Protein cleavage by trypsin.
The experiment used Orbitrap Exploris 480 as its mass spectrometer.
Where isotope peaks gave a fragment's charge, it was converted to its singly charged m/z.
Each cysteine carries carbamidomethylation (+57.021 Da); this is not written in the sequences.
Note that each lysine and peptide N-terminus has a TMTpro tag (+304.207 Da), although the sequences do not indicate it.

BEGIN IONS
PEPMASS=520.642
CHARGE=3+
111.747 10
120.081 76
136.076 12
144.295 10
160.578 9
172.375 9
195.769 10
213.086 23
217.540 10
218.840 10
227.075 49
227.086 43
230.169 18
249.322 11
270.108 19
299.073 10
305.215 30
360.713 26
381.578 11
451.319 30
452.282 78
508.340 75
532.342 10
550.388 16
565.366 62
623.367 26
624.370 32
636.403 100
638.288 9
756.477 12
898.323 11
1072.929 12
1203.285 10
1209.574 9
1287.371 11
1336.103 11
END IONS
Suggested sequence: FIAFGPDGK
Estimated probability: 0.99
Mods: only the fixed ones
Calculated mass: 1558.9005 Da
Matched intensity: 60%
Observed mass: 1558.904 Da
Stretches of unproven order: F4-G5
Peaks accounted for: 451.319 -> y1 | 508.340 -> y2 | 623.367 -> y3 | 360.713 -> y4²⁺ | 452.282 -> b1 | 565.366 -> b2 | 636.403 -> b3 | 213.086 -> PD internal | 270.108 -> GPD internal | 120.081 -> Imm-F | 305.215 -> tag ion